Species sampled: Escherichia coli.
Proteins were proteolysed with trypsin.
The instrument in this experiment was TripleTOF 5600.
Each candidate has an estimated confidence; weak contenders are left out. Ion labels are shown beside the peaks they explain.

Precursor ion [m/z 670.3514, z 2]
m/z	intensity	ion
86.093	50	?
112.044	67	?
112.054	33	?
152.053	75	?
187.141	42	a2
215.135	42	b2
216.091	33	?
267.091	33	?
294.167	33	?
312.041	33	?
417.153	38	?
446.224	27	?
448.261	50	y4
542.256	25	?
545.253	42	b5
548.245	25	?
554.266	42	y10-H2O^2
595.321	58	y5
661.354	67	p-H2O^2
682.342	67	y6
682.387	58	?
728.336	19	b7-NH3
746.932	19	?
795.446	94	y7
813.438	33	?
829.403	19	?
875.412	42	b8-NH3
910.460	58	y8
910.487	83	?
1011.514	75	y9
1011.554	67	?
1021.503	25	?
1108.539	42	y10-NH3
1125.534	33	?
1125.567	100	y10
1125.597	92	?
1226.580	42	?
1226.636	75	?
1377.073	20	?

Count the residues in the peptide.
The peptide is 12 residues long.

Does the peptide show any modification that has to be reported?
The answer is no.

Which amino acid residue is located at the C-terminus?
Lysine [K].

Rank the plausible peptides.
1. LTNTDLSFGPFK (confident)

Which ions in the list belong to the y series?
y4, y5, y6, y7, y8, y9 and y10.